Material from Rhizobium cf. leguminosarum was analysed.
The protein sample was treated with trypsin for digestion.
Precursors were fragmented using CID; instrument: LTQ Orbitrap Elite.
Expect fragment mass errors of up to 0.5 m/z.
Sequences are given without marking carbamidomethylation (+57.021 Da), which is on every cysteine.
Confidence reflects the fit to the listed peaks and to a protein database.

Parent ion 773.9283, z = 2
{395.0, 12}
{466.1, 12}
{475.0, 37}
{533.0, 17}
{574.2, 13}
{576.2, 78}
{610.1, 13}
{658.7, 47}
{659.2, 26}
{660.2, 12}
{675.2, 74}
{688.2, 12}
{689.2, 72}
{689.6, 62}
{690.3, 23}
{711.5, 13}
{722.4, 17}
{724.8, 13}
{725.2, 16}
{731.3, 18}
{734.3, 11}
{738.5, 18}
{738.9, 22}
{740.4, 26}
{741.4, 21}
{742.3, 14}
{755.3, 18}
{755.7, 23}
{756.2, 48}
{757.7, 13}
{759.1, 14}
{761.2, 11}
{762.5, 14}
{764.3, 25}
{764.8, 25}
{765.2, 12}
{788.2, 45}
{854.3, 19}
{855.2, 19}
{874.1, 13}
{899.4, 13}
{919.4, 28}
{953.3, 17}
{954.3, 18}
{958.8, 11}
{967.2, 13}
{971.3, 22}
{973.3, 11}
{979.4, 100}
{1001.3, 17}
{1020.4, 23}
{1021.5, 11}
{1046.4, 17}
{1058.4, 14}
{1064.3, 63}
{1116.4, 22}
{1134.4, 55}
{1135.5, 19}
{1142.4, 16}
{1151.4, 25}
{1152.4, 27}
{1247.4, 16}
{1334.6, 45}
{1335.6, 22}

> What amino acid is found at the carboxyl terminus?
Residue: lysine (K).

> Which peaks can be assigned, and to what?
475.0 y4; 576.2 y5 +T; 675.2 y6 +V; 788.2 y7 +L; 919.4 y8 +M; 1020.4 y9 +T; 1134.4 y10 +N; 1247.4 y11 +L; 1334.6 y12 +S; 759.1 b7; 971.3 b9 +LV; 1116.4 y10-H2O; 610.1 b6-H2O; 854.3 b8-H2O; 954.3 b9-NH3; 395.0 b4-H2O or y7++; 764.8 parent-H2O++; 1021.5 y9 isotope; 1135.5 y10 isotope; 1335.6 y12 isotope

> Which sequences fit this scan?
1. LVSLNTMLVTAQEK (confidence 0.99)

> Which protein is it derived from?
Sugar transporter (GUK36_12945, A0A6P0DBJ8, Rhizobium leguminosarum), residues 305 to 318; the same sequence is also encoded elsewhere (other genes: 12).

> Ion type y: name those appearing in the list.
y4, y5, y6, y7, y8, y9, y10, y11 and y12.

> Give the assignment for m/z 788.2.
m/z 788.2 corresponds to y7, i.e. the last 7 residues (LVTAQEK), charge 1+.